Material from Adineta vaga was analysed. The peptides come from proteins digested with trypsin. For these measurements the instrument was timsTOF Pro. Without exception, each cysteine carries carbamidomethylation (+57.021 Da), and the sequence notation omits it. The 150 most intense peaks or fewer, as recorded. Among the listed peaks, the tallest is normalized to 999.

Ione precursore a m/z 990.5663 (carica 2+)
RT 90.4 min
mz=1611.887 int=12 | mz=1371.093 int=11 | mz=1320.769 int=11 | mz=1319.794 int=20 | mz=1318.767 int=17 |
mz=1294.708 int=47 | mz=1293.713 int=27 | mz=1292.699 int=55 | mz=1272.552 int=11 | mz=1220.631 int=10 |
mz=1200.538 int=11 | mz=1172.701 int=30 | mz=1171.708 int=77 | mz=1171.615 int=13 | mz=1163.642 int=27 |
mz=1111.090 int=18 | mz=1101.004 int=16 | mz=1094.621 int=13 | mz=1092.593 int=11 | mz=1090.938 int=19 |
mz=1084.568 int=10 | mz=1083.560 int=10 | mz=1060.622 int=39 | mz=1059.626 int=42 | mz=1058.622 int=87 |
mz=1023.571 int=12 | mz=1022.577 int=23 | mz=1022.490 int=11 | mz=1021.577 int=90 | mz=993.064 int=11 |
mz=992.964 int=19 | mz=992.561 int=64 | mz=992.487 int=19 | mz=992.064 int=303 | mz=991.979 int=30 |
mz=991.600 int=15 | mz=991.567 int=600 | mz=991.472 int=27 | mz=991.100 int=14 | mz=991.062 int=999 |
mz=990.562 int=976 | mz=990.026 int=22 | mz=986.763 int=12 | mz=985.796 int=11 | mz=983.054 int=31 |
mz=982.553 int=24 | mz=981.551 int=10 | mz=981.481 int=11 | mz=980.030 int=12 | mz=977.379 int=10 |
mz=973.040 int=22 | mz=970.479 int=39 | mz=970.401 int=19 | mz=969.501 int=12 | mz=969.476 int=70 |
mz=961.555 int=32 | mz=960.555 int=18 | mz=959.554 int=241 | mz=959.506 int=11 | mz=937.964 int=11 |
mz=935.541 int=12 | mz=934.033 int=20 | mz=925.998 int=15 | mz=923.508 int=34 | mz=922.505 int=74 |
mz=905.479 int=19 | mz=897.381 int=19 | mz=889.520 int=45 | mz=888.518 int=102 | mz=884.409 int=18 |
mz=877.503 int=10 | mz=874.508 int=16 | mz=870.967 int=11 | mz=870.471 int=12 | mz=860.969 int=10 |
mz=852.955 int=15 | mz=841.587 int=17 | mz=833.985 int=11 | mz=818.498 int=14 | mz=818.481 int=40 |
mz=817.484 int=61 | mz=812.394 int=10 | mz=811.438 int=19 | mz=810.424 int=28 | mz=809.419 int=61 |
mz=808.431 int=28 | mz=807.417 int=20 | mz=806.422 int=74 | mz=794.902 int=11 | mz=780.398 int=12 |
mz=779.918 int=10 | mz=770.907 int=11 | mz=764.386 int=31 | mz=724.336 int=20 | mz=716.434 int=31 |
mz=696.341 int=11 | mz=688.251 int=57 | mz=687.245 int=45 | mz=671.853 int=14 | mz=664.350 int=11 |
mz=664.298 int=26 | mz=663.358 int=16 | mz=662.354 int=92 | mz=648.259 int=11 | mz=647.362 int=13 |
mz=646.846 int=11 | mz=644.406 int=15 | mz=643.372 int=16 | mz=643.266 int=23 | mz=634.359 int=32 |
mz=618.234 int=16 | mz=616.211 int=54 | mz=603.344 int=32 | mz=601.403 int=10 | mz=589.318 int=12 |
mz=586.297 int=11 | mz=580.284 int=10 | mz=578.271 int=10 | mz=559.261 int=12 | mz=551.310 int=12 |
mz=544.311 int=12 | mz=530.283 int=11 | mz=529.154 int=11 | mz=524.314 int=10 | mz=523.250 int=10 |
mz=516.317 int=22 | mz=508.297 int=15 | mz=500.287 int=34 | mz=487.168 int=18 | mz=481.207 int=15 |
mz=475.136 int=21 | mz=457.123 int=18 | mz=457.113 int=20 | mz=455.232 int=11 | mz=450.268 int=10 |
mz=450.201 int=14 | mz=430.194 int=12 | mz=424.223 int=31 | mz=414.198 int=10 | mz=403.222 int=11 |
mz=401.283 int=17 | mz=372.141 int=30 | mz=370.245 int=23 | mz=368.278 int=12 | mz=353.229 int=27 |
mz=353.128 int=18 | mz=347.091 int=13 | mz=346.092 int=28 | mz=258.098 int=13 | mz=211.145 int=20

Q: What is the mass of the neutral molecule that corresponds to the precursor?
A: It comes to 1979.118 Da, via (m/z − 1.00728) × 2.

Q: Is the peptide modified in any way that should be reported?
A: No.

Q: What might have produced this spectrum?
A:
* LKQEYFLVAATLSDIIR (99%)

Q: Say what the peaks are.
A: 401.283 [y3]; 516.317 [y4]; 603.344 [y5]; 716.434 [y6]; 817.484 [y7]; 888.518 [y8]; 959.554 [y9]; 1058.622 [y10]; 1171.708 [y11]; 1318.767 [y12]; 934.033 [y16++]; 370.245 [b3]; 662.354 [b5]; 809.419 [b6]; 922.505 [b7]; 1021.577 [b8]; 1092.593 [b9]; 1163.642 [b10]; 860.969 [y15-H2O++]; 905.479 [b7-NH3]; 634.359 [a5]; 981.551 [p-H2O++]; 990.562 [p++]; 424.223 [int YFL]; 663.358 [b5 iso1]; 810.424 [b6 iso1]; 818.481 [y7 iso1]; 889.520 [y8 iso1]; 923.508 [b7 iso1]; 960.555 [y9 iso1]; 991.062 [p++ iso1]; 991.567 [p++ iso2]; 992.064 [p++ iso3]; 1022.577 [b8 iso1]; 1059.626 [y10 iso1]; 1060.622 [y10 iso2]; 1172.701 [y11 iso1]

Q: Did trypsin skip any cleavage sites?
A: The missed-cleavage count is 1, with no cut after K2.

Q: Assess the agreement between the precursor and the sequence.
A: Calc. m/z 990.5619, error +4.5 ppm.

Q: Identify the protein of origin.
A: Alpha-1,4 glucan phosphorylase (EDS130_LOCUS12341, A0A814D953, Adineta ricciae), residues 299 to 315; it is shared, with other genes numbering 12.